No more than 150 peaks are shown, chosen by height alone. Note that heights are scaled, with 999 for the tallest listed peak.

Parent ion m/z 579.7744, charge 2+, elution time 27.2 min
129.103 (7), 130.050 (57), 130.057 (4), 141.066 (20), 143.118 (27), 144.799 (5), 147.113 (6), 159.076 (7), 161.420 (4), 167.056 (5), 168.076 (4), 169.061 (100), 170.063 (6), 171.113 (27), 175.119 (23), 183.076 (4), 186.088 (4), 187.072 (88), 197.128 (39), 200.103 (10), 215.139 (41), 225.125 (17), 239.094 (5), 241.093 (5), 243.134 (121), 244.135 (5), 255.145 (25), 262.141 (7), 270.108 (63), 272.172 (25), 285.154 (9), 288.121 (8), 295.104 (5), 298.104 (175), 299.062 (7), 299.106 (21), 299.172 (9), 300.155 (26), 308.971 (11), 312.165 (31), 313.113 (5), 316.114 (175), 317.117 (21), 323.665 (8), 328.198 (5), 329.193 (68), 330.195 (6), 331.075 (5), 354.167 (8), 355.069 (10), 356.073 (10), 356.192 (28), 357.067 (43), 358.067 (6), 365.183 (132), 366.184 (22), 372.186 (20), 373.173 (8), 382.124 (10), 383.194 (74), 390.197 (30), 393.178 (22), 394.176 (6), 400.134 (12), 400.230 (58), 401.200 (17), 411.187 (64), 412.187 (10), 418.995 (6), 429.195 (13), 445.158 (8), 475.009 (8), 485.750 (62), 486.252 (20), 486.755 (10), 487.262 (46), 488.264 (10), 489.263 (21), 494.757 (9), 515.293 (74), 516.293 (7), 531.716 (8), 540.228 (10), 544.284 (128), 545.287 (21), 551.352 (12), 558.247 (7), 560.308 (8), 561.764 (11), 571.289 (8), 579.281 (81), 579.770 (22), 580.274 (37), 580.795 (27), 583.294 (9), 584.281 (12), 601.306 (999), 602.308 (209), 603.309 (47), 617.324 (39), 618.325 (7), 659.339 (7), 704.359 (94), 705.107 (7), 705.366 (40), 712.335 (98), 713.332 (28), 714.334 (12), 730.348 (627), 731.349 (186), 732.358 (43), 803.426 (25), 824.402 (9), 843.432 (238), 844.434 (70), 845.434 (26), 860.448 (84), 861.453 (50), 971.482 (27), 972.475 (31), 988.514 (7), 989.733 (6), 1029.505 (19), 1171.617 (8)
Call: EGELEGGSAGPR 99%
Modified residues: none; Monoisotopic mass: 1157.5313 Da; Mass error: +2.6 ppm; Matched intensity: 71%; Cleavages seen: 11 of 11; Species: Homo sapiens; Measured neutral mass: 1157.534 Da; Order not fixed by the main ion series: none
What each peak is:
y7 601.306
y8 730.348
y9 843.432
y7 M+1 602.308
y8 M+1 731.349
b3-H2O 298.104
b3 316.114
y6 544.284
int EL 243.134
b2-H2O 169.061
y8-H2O 712.335
b2 187.072
y9 M+1 844.434
y3 329.193
b4-H2O 411.187
y4 400.230
y7 M+2 603.309
y5 487.262
y8 M+2 732.358
int EL-CO 215.139
y3-NH3 312.165
y10 972.475
y8-H2O M+1 713.332
y9 M+2 845.434
int GEL 300.155
y2 272.172
y2-NH3 255.145
y1 175.119
parent(2+) 579.770
b3 M+1 317.117
y6 M+1 545.287
b3-H2O M+1 299.106
y11 1029.505
int EL-H2O 225.125
b4 429.195
y7-NH3 584.281
y8-H2O M+2 714.334
b5-H2O 540.228
y5 M+1 488.264
b4-H2O M+1 412.187
y7-H2O 583.294
a3 288.121
a2 159.076
b2-H2O M+1 170.063
y3 M+1 330.195
int EL M+1 244.135

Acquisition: The sample was prepared from Homo sapiens. Fragmentation was carried out by HCD.